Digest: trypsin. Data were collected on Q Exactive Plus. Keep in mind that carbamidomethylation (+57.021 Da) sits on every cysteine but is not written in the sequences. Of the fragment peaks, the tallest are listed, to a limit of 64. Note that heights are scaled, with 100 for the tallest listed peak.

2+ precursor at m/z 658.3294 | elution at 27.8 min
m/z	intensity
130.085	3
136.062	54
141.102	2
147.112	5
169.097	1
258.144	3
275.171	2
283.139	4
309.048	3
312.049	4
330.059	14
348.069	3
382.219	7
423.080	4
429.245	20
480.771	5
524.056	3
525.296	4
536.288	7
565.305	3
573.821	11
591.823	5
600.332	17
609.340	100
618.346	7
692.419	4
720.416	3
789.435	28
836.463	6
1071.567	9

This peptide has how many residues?
Residues: 12.

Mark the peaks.
130.085 [y1-17], 141.102 [a2], 147.112 [y1], 169.097 [b2], 258.144 [y2-17], 275.171 [y2], 283.139 [internal-PGQ], 382.219 [b4], 429.245 [y4], 525.296 [y10-98(2+)], 536.288 [b11-98(2+)], 573.821 [y11-98(2+)], 609.340 [parent-98(2+)], 692.419 [a7], 720.416 [b7], 789.435 [b8-98], 836.463 [y8-98], 1071.567 [b11-98]

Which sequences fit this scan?
APGRPQLS[Phospho]PGQK 99%

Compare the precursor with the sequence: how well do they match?
Computed m/z 658.3296, giving -0.2 ppm error.

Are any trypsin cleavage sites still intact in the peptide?
Missed sites: 0.

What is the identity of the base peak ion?
m/z 609.340, ion parent-98(2+), the whole peptide after loss of phosphoric acid.

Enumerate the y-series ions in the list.
y1, y2 and y4.